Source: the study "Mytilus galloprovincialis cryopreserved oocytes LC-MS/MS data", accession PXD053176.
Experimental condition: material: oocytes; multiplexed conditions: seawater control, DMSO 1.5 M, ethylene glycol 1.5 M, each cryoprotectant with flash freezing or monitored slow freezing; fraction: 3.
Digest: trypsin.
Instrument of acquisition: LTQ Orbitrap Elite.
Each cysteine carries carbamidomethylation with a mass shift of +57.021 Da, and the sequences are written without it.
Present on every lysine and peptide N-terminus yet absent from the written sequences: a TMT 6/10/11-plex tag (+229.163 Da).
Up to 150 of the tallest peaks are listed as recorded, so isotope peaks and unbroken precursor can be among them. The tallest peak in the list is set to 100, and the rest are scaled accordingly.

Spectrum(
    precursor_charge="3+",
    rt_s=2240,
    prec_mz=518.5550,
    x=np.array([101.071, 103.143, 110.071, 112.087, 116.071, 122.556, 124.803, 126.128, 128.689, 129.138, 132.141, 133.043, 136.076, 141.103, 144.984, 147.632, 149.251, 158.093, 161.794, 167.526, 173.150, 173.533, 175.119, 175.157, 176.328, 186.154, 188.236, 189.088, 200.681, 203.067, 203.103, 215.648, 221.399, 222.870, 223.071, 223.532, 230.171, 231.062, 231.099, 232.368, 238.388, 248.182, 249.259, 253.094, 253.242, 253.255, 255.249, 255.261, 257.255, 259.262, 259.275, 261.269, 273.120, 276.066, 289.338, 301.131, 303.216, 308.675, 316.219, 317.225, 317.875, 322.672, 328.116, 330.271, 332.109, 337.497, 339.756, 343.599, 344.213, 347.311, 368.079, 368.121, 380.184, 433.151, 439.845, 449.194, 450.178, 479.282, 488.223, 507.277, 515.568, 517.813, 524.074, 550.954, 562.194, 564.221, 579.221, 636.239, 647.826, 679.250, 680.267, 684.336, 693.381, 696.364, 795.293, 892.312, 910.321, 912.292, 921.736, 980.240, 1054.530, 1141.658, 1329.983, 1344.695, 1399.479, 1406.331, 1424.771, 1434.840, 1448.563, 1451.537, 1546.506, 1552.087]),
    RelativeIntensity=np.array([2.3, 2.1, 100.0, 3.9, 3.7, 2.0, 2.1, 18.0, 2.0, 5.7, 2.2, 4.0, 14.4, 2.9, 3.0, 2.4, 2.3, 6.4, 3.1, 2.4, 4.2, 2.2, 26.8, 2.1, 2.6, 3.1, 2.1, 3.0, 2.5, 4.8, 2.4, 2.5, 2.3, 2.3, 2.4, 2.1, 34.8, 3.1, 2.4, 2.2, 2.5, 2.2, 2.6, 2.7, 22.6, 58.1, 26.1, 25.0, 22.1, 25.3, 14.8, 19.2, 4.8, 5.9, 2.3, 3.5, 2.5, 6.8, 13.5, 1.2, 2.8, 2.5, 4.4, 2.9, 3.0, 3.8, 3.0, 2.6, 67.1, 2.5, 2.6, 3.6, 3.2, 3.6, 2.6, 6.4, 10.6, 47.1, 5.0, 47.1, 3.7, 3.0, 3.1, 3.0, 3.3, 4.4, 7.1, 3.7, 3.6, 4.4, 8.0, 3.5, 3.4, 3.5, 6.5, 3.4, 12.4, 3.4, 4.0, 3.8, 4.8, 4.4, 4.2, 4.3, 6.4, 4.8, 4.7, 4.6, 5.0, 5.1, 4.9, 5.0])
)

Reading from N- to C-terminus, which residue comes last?
It is arginine (R).

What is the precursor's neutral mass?
First m/z − 1.00728, then × 3: 1552.643 Da.

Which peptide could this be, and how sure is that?
NYHDDTECDR, 99%

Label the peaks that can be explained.
110.071 = imm H, 112.087 = imm R-NH3, 126.128 = tag reporter, 129.138 = tag reporter, 133.043 = imm C(cam), 136.076 = imm Y, 158.093 = y1-NH3, 175.119 = y1, 203.067 = internal DD-CO, 203.103 = internal TE-CO, 230.171 = whole tag, 231.062 = internal DD, 231.099 = internal TE, 253.094 = internal HD, 273.120 = y2-NH3, 276.066 = internal CD, 301.131 = internal YH, 316.219 = a1, 317.225 = a1 isotope, 322.672 = b3²⁺, 332.109 = internal DDT, 344.213 = b1, 368.121 = internal HDD, 380.184 = b4²⁺, 433.151 = y3-NH3, 450.178 = y3, 479.282 = a2, 488.223 = b6²⁺, 507.277 = b2, 562.194 = y4-NH3, 579.221 = y4, 680.267 = y5, 795.293 = y6, 892.312 = y7-H2O, 910.321 = y7

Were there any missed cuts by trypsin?
The peptide contains none.